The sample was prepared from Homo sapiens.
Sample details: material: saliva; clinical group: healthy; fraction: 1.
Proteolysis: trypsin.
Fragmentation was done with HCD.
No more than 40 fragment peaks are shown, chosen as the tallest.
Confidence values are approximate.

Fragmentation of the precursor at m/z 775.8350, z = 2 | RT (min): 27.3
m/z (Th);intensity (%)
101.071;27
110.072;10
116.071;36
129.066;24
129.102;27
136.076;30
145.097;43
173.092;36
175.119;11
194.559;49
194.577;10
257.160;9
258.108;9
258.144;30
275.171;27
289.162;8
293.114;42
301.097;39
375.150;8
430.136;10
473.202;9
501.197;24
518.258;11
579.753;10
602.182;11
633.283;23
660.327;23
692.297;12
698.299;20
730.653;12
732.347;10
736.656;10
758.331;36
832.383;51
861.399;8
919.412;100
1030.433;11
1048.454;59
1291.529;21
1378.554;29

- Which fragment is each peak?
  101.071 -> Imm-Q, 145.097 -> a2, 173.092 -> b2, 175.119 -> y1, 258.108 -> QE internal, 289.162 -> y2, 375.150 -> b4, 579.753 -> y10-H2O++, 660.327 -> y5, 758.331 -> y6-NH3, 832.383 -> y7, 919.412 -> y8, 1030.433 -> y9-H2O, 1048.454 -> y9, 1291.529 -> y11

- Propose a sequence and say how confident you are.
  TASDQESGDEELNR
Confidence in the match: 99%

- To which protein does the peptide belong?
  Caspase recruitment domain-containing protein 14 (CARD14, Q9BXL6), residues 253 to 266.

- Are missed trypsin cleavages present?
  It has none.

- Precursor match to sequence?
  Calc. m/z 775.8319, error +4.0 ppm.

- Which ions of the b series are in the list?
  b2 and b4.